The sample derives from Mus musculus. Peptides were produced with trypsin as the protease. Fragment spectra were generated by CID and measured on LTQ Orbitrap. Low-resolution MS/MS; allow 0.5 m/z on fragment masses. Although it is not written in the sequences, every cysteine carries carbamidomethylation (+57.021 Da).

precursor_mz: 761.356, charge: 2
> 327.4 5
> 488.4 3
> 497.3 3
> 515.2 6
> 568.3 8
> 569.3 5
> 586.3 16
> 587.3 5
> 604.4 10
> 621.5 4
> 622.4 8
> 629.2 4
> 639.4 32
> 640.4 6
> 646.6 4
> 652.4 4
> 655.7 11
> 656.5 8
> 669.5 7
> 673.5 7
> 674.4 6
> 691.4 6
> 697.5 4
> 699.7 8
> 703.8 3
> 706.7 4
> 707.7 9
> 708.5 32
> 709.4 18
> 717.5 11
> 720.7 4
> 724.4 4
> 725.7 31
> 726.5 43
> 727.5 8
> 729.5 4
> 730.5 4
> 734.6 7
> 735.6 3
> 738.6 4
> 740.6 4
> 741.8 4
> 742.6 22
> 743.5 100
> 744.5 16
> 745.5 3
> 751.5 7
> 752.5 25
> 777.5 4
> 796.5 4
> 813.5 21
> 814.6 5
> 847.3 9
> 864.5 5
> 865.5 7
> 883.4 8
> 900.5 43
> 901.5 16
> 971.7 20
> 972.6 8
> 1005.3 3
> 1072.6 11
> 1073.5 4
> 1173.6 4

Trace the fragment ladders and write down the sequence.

In neutral form, the 2+ precursor at m/z 761.356 has a mass of 1520.697 Da.

The y ions, taken from the C-terminus, build up from water plus a proton (19.018):
y 639.4: +620.4 = a gap, left open
y 726.5: +87.1 = S
y 813.5: +87.0 = S
y 900.5: +87.0 = S
y 971.7: +71.2 = A
y 1072.6: +100.9 = T
y 1173.6: +101.0 = T
What remains between the final y ion and the whole peptide (MH+)? 348.1 = a gap, left open

b series (read from the N-terminus; start 1.007, a proton):
b 622.4: +621.4 = a gap, left open
b 883.4: +261.0 = a gap that may be C(+57.02) + T, or F + N, or M(+15.99) + N (this step gives no order)
Going from the last b ion to the whole peptide (MH+ minus water): 620.3 = a gap, left open

Sequence with mass gaps: (348.1 Da)TTASSS(620.4 Da).

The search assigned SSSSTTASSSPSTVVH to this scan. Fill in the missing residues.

- SSSS: calculated 348.128, observed 348.1
- PSTVVH: calculated 620.328, observed 620.4
Its calculated mass is 1520.695 Da, and the precursor gives 1520.697.

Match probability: 99%
Peak assignments: 639.4 y6, 726.5 y7, 813.5 y8, 900.5 y9, 971.7 y10, 1072.6 y11, 1173.6 y12, 622.4 b7, 883.4 b10, 604.4 b7-H2O, 691.4 b8-H2O, 865.5 b10-H2O, 752.5 parent-H2O 2+, 640.4 y6 M+1, 727.5 y7 M+1, 814.6 y8 M+1, 901.5 y9 M+1, 972.6 y10 M+1, 1073.5 y11 M+1